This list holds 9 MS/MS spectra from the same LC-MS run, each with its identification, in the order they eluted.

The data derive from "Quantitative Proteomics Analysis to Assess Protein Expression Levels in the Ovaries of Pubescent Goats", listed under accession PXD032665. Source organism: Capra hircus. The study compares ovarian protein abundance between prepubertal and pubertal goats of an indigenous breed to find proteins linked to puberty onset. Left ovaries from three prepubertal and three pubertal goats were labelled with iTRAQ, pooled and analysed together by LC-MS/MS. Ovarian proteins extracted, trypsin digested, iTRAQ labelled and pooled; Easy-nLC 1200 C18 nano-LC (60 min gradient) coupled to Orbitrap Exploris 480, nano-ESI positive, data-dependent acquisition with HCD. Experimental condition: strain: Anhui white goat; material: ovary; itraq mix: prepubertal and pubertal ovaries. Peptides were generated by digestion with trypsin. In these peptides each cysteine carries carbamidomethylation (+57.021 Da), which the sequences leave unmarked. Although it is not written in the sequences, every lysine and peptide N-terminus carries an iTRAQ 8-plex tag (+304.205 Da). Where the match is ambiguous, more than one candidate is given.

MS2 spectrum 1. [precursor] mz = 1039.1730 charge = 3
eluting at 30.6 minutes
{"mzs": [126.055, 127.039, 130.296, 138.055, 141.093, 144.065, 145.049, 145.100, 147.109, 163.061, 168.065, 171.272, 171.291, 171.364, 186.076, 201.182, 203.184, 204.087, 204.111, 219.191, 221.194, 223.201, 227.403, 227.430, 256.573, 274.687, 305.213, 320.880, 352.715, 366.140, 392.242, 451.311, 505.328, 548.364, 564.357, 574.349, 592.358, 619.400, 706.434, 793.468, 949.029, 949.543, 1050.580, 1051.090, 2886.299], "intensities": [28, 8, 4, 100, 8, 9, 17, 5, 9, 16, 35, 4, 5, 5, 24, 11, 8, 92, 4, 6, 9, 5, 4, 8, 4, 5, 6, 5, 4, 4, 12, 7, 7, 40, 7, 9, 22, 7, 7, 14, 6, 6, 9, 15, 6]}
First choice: SLSPN[Glycan:HexNAc2Hex5]STISSAPK with an M+2 precursor (probable)
Peak assignments:
* 138.055 = HexNAc fragment
* 204.087 = HexNAc
* 548.364 = y2
* 168.065 = HexNAc-2H2O
* 186.076 = HexNAc-H2O
* 592.358 = b3
* 1051.090 = Y1^2 isotope
* 793.468 = y5
* 392.242 = b1
* 1050.580 = Y1^2
* 574.349 = b3-H2O
* 144.065 = HexNAc fragment
* 505.328 = b2
* 564.357 = a3
* 619.400 = y3
* 451.311 = y1
* 706.434 = y4
* 949.029 = Y0^2
* 305.213 = cleaved tag
* 274.687 = y2^2
* 366.140 = HexHexNAc

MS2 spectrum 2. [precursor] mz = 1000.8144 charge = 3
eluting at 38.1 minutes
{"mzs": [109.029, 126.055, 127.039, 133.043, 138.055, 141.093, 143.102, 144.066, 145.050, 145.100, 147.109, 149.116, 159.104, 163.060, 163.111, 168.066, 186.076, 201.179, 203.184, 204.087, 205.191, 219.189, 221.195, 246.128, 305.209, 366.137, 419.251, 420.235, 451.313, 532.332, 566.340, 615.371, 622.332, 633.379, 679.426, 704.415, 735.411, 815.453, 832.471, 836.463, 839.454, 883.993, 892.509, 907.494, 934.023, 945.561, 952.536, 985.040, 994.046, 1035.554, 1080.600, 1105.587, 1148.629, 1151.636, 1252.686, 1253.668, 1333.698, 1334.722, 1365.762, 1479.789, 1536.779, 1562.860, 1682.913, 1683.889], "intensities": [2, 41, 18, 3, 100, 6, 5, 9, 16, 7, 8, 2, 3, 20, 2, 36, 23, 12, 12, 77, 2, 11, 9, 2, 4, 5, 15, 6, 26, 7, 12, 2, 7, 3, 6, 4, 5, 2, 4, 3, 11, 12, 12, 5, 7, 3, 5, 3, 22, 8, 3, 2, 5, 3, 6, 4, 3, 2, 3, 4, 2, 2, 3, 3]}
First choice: N[Glycan:HexNAc2Hex5]ITAQICIDK (probable)
Peak assignments:
* 138.055 = HexNAc fragment
* 204.087 = HexNAc
* 168.066 = HexNAc-2H2O
* 451.313 = y1
* 186.076 = HexNAc-H2O
* 994.046 = Y1^2
* 419.251 = b1
* 892.509 = Y0^2
* 566.340 = y2
* 839.454 = y4
* 144.066 = HexNAc fragment
* 532.332 = b2
* 1252.686 = y8
* 679.426 = y3
* 420.235 = y4^2
* 366.137 = HexHexNAc
* 952.536 = y5
* 305.209 = cleaved tag
* 832.471 = b5
* 704.415 = b4
* 1333.698 = b9
* 945.561 = b6
* 1151.636 = y7
* 133.043 = C(cam) immonium
* 1365.762 = y9
* 1080.600 = y6
* 633.379 = b3
* 815.453 = b5-NH3
* 1105.587 = b7
* 615.371 = b3-H2O

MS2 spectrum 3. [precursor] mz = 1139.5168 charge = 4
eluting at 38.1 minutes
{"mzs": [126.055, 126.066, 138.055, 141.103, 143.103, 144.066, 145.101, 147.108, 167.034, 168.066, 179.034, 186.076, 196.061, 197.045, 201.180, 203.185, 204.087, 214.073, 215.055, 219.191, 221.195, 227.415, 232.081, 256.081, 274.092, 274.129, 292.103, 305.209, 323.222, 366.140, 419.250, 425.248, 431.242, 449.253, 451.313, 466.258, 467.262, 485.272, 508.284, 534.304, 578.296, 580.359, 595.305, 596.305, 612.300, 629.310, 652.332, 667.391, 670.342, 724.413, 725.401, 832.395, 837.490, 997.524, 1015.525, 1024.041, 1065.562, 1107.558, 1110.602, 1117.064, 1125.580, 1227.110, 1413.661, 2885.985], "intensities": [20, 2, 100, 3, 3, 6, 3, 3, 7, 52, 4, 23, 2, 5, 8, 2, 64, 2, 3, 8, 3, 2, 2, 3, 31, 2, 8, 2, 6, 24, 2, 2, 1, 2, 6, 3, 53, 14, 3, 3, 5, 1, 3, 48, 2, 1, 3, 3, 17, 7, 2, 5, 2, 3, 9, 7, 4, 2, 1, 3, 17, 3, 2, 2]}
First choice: NSSLCALCIGSEK, glycosylated (about 2508 Da of glycan, composition uncertain) (probable)
Peak assignments:
* 138.055 = HexNAc fragment
* 204.087 = HexNAc
* 168.066 = HexNAc-2H2O
* 366.140 = HexHexNAc
* 186.076 = HexNAc-H2O
* 1125.580 = Y1^2
* 1024.041 = Y0^2
* 724.413 = y4
* 451.313 = y1
* 144.066 = HexNAc fragment
* 997.524 = y6
* 1227.110 = Y2^2
* 667.391 = y3
* 837.490 = y5
* 419.250 = b1
* 305.209 = cleaved tag
* 580.359 = y2
* 1110.602 = y7

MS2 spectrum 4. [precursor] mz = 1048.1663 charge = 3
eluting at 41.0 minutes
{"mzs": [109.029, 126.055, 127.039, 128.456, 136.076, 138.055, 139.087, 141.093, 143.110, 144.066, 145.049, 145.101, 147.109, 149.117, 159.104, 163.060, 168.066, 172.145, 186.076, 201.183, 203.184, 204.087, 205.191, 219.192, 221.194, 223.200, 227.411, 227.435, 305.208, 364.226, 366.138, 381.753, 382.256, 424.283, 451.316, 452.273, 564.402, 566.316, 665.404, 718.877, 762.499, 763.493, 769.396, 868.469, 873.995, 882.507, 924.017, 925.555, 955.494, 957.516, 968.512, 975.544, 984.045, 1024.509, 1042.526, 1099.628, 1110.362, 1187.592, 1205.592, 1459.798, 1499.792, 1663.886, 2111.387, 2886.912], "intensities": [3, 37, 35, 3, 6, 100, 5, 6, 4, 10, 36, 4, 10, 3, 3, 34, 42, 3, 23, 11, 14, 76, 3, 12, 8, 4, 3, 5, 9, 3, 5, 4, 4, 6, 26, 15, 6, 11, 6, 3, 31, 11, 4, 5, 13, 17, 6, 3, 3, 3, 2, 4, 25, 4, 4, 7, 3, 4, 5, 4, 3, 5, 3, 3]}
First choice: FN[Glycan:HexNAc2Hex6]VSSYPTLK (probable)
Peak assignments:
* 138.055 = HexNAc fragment
* 204.087 = HexNAc
* 168.066 = HexNAc-2H2O
* 762.499 = y4
* 451.316 = y1
* 984.045 = Y1^2
* 186.076 = HexNAc-H2O
* 882.507 = Y0^2
* 452.273 = b1
* 566.316 = b2
* 144.066 = HexNAc fragment
* 1099.628 = y7
* 564.402 = y2
* 424.283 = a1
* 136.076 = Y immonium
* 665.404 = b3
* 366.138 = HexHexNAc
* 381.753 = y4^2
* 925.555 = y5

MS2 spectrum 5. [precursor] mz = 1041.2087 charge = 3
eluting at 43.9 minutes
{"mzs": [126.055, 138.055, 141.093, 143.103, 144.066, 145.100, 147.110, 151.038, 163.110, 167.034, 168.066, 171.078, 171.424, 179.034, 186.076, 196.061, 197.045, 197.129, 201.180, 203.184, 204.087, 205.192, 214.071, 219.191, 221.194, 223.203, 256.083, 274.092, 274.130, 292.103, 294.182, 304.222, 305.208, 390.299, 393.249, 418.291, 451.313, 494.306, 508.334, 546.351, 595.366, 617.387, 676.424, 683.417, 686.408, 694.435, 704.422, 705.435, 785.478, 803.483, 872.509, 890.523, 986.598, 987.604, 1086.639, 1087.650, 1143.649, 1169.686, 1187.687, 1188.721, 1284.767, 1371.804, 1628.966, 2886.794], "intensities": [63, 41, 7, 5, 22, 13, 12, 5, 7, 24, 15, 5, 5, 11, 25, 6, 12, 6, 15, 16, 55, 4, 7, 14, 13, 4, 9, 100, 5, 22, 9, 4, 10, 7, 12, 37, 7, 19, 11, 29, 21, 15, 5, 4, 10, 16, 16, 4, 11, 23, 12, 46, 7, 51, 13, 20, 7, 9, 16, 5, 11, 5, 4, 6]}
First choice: LQASVSPVTPPVVSGK with O-linked sugar of composition HexNAc1Hex1NeuAc2 (+947.323 Da); the site is not settled (probable)
Peak assignments:
* 274.092 = NeuAc-H2O
* 204.087 = HexNAc
* 987.604 = y7
* 890.523 = b6
* 138.055 = HexNAc fragment
* 418.291 = b1
* 546.351 = b2
* 186.076 = HexNAc-H2O
* 803.483 = b5
* 292.103 = NeuAc
* 144.066 = HexNAc fragment
* 595.366 = y3
* 1087.650 = Y0^2
* 494.306 = y7^2
* 704.422 = b4
* 1187.687 = b9
* 694.435 = y4
* 168.066 = HexNAc-2H2O
* 617.387 = b3
* 1086.639 = b8
* 872.509 = b6-H2O
* 393.249 = int(PPVV)
* 785.478 = b5-H2O
* 508.334 = y2
* 686.408 = y11^2
* 305.208 = cleaved tag
* 1169.686 = b9-H2O
* 451.313 = y1
* 390.299 = a1
* 1371.804 = y11
* 676.424 = y4-H2O
* 1628.966 = y14

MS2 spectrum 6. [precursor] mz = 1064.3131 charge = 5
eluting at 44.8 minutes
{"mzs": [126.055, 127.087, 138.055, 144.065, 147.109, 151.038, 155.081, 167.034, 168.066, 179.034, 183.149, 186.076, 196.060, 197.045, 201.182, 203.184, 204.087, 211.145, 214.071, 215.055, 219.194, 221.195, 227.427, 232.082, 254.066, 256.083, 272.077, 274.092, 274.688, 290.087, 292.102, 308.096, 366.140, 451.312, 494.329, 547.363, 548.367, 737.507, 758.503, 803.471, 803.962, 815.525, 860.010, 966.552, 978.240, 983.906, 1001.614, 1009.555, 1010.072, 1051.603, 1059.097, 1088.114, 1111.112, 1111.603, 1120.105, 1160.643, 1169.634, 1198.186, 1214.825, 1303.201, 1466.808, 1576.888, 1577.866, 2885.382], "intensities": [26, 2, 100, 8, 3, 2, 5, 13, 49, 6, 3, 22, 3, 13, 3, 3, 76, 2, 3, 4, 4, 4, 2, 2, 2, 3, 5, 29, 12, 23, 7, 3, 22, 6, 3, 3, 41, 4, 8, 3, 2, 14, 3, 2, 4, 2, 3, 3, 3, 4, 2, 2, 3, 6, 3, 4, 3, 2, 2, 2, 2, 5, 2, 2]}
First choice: KLHINYNNLTESVGPLPK with an N-glycan of about 2368 Da, composition not settled (probable)
Peak assignments:
* 138.055 = HexNAc fragment
* 204.087 = HexNAc
* 168.066 = HexNAc-2H2O
* 548.367 = y2
* 274.092 = NeuAc-H2O
* 186.076 = HexNAc-H2O
* 366.140 = HexHexNAc
* 815.525 = y5
* 274.688 = y2^2
* 758.503 = y4
* 144.065 = HexNAc fragment
* 292.102 = NeuAc
* 451.312 = y1
* 1576.888 = Y1^2
* 155.081 = int(GP)
* 1051.603 = Y1^3
* 737.507 = b1
* 1009.555 = b12-H2O^2
* 1001.614 = y7
* 803.471 = b8^2
* 860.010 = b9^2
* 494.329 = b3^2
* 966.552 = b11-NH3^2
* 983.906 = Y0^3
* 127.087 = int(GP-CO)
* 1088.114 = b14-NH3^2
* 1059.097 = b13-H2O^2

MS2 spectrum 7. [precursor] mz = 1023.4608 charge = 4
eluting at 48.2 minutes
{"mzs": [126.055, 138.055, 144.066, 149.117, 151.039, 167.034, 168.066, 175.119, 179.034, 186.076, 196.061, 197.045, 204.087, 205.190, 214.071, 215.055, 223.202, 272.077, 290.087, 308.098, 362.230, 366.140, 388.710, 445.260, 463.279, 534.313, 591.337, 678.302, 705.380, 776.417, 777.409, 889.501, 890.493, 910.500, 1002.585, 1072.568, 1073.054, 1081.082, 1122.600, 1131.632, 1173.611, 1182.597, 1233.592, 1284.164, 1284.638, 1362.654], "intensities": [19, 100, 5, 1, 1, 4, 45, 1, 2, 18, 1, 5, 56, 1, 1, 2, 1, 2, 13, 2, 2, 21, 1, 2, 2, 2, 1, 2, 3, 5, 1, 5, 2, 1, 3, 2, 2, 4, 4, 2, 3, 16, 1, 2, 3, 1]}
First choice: GTAGNALIEGASQLVGEN[Glycan:HexNAc4Hex5NeuGc1]R (probable)
Peak assignments:
* 138.055 = HexNAc fragment
* 204.087 = HexNAc
* 168.066 = HexNAc-2H2O
* 366.140 = HexHexNAc
* 186.076 = HexNAc-H2O
* 290.087 = NeuGc-H2O
* 144.066 = HexNAc fragment
* 889.501 = b7
* 776.417 = b6
* 1081.082 = Y0^2
* 1002.585 = b8
* 705.380 = b5
* 1284.164 = Y2^2
* 362.230 = b1
* 534.313 = b3
* 463.279 = b2
* 308.098 = NeuGc
* 1131.632 = b9
* 175.119 = y1
* 591.337 = b4

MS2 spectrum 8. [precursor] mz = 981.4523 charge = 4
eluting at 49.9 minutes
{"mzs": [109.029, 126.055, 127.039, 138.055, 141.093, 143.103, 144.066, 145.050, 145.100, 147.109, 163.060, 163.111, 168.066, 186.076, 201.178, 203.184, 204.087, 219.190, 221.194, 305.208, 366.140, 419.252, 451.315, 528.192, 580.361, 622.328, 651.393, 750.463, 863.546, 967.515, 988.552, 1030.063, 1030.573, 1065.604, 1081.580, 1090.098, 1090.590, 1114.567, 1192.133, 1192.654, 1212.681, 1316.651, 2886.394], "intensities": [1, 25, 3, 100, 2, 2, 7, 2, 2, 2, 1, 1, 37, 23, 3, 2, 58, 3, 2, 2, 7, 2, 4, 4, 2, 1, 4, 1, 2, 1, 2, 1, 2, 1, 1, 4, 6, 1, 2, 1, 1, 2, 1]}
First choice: N[Glycan:HexNAc4Hex7]MTLFSDLVAEK (probable)
Peak assignments:
* 138.055 = HexNAc fragment
* 204.087 = HexNAc
* 168.066 = HexNAc-2H2O
* 186.076 = HexNAc-H2O
* 366.140 = HexHexNAc
* 144.066 = HexNAc fragment
* 451.315 = y1
* 528.192 = Hex2HexNAc
* 1090.098 = Y1^2
* 651.393 = y3
* 580.361 = y2
* 988.552 = Y0^2
* 863.546 = y5
* 419.252 = b1
* 1065.604 = y7
* 750.463 = y4
* 1212.681 = y8

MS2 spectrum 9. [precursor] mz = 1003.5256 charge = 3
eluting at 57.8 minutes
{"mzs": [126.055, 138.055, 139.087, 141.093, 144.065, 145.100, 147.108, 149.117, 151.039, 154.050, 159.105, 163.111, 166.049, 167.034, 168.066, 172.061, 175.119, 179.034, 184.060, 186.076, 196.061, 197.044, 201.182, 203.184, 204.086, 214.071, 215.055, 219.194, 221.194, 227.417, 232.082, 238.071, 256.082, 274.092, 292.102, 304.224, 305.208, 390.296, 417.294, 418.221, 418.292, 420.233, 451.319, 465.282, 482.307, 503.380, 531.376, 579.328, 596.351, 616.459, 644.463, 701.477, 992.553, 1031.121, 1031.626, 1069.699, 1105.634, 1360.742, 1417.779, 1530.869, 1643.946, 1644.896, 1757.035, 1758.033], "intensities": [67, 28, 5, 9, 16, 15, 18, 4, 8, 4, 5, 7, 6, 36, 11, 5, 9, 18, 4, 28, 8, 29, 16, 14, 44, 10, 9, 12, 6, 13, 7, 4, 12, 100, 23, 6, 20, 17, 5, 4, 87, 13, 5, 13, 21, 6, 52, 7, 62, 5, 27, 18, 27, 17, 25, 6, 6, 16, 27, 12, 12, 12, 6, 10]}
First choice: ILLGPGT[Glycan:O-HexNAc1Hex1NeuAc2]LPALDNPPIR (probable)
Peak assignments:
* 274.092 = NeuAc-H2O
* 418.292 = b1
* 596.351 = y5
* 531.376 = b2
* 204.086 = HexNAc
* 186.076 = HexNAc-H2O
* 138.055 = HexNAc fragment
* 1417.779 = y14
* 644.463 = b3
* 992.553 = y9
* 1031.626 = Y0^2 isotope
* 292.102 = NeuAc
* 482.307 = y4
* 701.477 = b4
* 390.296 = a1
* 1031.121 = Y0^2
* 144.065 = HexNAc fragment
* 1360.742 = y13
* 465.282 = y4-NH3
* 1530.869 = y15
* 1643.946 = y16
* 168.066 = HexNAc-2H2O
* 1758.033 = b15-NH3 isotope
* 175.119 = y1
* 579.328 = y5-NH3
* 503.380 = a2
* 1105.634 = y10
* 1069.699 = b8
* 1757.035 = b15-NH3